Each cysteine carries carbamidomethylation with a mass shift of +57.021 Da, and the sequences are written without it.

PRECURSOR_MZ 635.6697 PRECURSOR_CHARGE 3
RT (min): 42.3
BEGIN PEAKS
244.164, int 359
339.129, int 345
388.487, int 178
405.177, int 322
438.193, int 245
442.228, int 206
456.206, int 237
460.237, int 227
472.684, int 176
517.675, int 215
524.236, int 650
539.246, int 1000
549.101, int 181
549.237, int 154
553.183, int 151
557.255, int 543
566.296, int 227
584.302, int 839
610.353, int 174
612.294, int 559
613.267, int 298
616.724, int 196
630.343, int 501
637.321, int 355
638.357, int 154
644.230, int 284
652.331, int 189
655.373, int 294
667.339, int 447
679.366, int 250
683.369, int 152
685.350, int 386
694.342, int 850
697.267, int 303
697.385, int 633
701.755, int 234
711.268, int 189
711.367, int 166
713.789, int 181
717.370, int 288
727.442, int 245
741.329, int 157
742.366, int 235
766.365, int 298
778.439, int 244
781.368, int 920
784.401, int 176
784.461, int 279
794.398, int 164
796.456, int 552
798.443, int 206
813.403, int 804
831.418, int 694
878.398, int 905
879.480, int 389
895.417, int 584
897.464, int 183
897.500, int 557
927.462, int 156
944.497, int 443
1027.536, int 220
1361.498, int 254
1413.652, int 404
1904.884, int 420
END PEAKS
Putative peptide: LVKPGDSVTLNSGLTEM[Oxidation]K 99%
Formula: C81H141N21O29S | Precursor error: -2.7 ppm | Matched intensity: 37% | Measured neutral mass: 1903.987 Da
Ions assigned: 405.177 y3-H2O | 456.206 int PGDSV | 460.237 y4-CH4SO | 524.236 y4 | 557.255 int PGDSVT | 610.353 b6 | 630.343 y6-CH4SO | 637.321 y5 | 694.342 y6 | 697.385 b7 | 778.439 b8-H2O | 781.368 y7 | 796.456 b8 | 831.418 y8-CH4SO | 895.417 y8 | 897.500 b9 | 944.497 y9-CH4SO

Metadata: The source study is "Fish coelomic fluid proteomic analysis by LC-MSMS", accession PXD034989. The digestion used trypsin. Tandem mass spectra were obtained on timsTOF Pro.